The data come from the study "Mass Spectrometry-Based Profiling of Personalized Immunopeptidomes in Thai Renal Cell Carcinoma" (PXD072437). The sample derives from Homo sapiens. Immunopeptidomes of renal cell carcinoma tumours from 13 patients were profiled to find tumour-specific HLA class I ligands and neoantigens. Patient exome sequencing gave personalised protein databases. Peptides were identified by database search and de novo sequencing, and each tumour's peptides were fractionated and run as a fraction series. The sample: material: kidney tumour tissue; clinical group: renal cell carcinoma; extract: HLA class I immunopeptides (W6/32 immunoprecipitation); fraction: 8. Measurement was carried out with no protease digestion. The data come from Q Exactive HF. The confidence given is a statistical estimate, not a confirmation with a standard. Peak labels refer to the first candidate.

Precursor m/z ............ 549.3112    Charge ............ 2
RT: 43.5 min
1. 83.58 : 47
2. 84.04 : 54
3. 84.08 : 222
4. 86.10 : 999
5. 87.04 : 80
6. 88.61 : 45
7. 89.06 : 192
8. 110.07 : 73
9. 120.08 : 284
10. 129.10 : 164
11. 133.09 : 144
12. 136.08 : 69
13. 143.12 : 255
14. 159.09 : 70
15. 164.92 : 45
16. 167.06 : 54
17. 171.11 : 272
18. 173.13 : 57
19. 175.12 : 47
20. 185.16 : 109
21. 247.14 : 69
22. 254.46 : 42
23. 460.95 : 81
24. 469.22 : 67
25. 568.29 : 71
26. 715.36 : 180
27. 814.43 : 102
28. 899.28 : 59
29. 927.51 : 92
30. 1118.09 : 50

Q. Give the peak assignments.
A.
175.12	y1
469.22	y3
568.29	y4
715.36	y5
814.43	y6
927.51	y7
171.11	b2
143.12	a2
247.14	VF internal
86.10	Imm-L/I
120.08	Imm-F
136.08	Imm-Y

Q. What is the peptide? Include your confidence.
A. AVLVFVMYR, confident, 99%

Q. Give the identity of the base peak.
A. The identity of the m/z 86.10 peak is Imm-L/I: the immonium ion of leucine or isoleucine.

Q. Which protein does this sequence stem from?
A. Integrin alpha-V (ITGAV, P06756), residues 1009 to 1017.

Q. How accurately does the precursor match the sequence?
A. Expected m/z 549.3124; deviation -2.3 ppm.